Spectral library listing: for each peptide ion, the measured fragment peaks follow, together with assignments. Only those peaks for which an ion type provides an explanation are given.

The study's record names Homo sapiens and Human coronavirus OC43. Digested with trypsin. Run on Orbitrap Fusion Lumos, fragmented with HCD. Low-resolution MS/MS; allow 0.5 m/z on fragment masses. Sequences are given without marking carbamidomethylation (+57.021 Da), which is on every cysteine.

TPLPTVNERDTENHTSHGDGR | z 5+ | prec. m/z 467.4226
m/z 171.10 RelativeIntensity 28 id a2
m/z 175.23 RelativeIntensity 10 id y1
m/z 181.20 RelativeIntensity 9 id b2-H2O
m/z 199.19 RelativeIntensity 28 id b2
m/z 232.17 RelativeIntensity 39 id y2
m/z 271.21 RelativeIntensity 14 id y5 2+
m/z 312.16 RelativeIntensity 10 id b3
m/z 347.24 RelativeIntensity 10 id y3
m/z 404.19 RelativeIntensity 20 id y4
m/z 575.91 RelativeIntensity 30 id y15 3+
m/z 608.92 RelativeIntensity 48 id y16 3+
m/z 628.31 RelativeIntensity 27 id y6
m/z 642.59 RelativeIntensity 100 id y17 3+
m/z 663.45 RelativeIntensity 15 id y12 2+
m/z 674.97 RelativeIntensity 60 id y18 3+
m/z 677.25 RelativeIntensity 13 id b12 2+
m/z 729.32 RelativeIntensity 15 id y7
Confidence in the match: 0.99